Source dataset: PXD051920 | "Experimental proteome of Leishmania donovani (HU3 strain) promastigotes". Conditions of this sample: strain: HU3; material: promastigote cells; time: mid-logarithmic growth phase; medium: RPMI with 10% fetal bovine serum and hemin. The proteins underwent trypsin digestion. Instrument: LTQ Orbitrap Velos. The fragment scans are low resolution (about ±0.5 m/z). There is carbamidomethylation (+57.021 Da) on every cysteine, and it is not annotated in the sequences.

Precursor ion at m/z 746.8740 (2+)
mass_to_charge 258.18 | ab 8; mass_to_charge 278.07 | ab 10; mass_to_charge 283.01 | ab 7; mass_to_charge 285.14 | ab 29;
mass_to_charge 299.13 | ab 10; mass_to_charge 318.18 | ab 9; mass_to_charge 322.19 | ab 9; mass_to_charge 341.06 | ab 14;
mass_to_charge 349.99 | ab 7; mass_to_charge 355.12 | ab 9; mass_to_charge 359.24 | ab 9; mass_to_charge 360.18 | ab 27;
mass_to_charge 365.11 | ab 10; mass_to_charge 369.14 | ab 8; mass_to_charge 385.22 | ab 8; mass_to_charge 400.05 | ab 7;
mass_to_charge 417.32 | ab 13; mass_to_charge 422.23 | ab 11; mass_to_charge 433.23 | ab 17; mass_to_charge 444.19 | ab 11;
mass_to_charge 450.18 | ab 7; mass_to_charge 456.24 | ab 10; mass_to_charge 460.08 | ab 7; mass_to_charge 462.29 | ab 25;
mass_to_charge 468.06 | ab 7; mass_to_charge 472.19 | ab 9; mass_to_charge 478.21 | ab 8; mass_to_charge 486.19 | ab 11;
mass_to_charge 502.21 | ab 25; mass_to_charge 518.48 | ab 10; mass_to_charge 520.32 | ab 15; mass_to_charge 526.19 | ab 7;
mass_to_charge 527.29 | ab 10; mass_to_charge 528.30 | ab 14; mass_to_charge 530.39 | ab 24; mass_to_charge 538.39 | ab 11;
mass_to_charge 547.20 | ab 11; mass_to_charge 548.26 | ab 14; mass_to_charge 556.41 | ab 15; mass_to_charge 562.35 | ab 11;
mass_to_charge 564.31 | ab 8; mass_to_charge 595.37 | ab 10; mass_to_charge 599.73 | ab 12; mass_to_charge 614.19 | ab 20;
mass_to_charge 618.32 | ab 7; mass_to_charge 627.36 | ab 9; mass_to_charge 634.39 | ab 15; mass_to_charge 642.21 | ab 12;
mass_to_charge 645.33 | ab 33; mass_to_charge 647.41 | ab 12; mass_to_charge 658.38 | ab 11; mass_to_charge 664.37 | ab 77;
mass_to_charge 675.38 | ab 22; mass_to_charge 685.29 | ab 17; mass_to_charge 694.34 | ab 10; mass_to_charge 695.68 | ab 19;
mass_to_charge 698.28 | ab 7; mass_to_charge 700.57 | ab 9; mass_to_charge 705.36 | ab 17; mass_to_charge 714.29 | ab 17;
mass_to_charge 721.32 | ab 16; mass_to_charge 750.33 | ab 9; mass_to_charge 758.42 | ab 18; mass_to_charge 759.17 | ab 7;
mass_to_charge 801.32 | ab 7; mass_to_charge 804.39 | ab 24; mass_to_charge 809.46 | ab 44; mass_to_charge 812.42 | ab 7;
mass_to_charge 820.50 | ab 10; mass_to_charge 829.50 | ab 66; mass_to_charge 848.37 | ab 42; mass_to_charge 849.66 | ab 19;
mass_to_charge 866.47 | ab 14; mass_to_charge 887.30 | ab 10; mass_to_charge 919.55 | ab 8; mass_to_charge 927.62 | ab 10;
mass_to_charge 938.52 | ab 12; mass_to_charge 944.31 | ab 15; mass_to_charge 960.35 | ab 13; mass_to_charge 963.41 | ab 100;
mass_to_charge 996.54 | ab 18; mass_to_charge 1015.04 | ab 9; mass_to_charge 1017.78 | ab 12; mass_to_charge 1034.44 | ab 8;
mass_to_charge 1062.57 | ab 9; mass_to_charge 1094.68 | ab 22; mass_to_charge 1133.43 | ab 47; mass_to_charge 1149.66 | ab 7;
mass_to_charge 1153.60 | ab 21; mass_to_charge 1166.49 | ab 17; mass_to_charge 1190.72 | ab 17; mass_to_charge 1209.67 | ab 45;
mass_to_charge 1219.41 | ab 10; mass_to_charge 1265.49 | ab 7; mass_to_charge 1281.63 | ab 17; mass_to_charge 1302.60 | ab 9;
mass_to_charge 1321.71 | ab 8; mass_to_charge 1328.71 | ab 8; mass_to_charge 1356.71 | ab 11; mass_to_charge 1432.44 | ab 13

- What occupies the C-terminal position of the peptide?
  R (arginine).

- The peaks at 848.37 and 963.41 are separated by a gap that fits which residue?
  Here the gap is 115.04, a match for aspartate (D) with its residue mass of 115.03.

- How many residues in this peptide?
  14 residues long.

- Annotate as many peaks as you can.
  462.29 (y(4)), 664.37 (y(6)), 848.37 (y(8)), 963.41 (y(9)), 1133.43 (y(11)), 360.18 (b(3)), 417.32 (b(4)), 530.39 (b(5)), 645.33 (b(6)), 758.42 (b(7)), 829.50 (b(8)), 444.19 (y(4)-H2O), 627.36 (b(6)-H2O), 812.42 (b(8)-NH3), 502.21 (a(5))

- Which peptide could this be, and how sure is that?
  * VIM[+15.9949]GLDLASDSAER - 99%

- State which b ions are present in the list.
  b3, b4, b5, b6, b7 and b8.

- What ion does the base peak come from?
  The ion at m/z 963.41 is y(9), corresponding to the last 9 residues (DLASDSAER), charge 1+.